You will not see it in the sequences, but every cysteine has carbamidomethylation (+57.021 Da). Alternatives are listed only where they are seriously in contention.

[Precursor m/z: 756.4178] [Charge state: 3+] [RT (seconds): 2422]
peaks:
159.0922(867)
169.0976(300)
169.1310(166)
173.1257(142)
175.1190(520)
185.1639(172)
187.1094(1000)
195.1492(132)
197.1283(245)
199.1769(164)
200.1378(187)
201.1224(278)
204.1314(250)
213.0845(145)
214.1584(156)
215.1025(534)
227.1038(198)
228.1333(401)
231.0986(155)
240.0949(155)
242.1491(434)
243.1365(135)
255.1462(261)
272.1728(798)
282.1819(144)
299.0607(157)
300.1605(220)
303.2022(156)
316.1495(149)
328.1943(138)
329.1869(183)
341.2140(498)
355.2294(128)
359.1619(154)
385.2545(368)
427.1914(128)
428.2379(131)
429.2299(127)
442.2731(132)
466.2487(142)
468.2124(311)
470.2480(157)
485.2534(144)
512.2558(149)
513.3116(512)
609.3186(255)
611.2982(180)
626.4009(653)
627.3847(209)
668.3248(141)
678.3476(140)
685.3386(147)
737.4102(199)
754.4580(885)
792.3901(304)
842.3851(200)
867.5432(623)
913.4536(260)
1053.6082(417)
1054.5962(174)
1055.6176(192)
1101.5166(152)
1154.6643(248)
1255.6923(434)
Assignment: DVTEQLNLVTTWLQLQIPR
ID confidence: 99%
Formula: C102H167N27O31
Theoretical neutral mass: 2266.2321 Da
Mass error: -0.2 ppm
Explained intensity: 58%
Bond coverage: 13 of 18
Protein match: Proteasome activator complex subunit 1 (Psme1, P97371)
Position in protein: 123-141
Assigned peaks:
mz,ion
175.1190,y1+
272.1728,y2+
385.2545,y3+
513.3116,y4+
626.4009,y5+
754.4580,y6+
867.5432,y7+
1053.6082,y8+
1154.6643,y9+
1255.6923,y10+
215.1025,b2+
316.1495,b3+
913.4536,b8+
255.1462,y2-NH3+
668.3248,b6-H2O+
187.1094,a2+
200.1378,int. LN-CO
201.1224,int. VT
213.0845,int. TE-H2O
228.1333,int. LN
231.0986,int. TE
242.1491,int. QL
159.0922,immonium W

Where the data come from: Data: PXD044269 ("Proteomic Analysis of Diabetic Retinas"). This one is from Mus musculus. Conditions of this sample: strain: C57BL/6J; material: retina; extract: global proteome (no glycan enrichment). Enzyme used for proteolysis: trypsin. Acquired on LTQ Orbitrap Velos with HCD.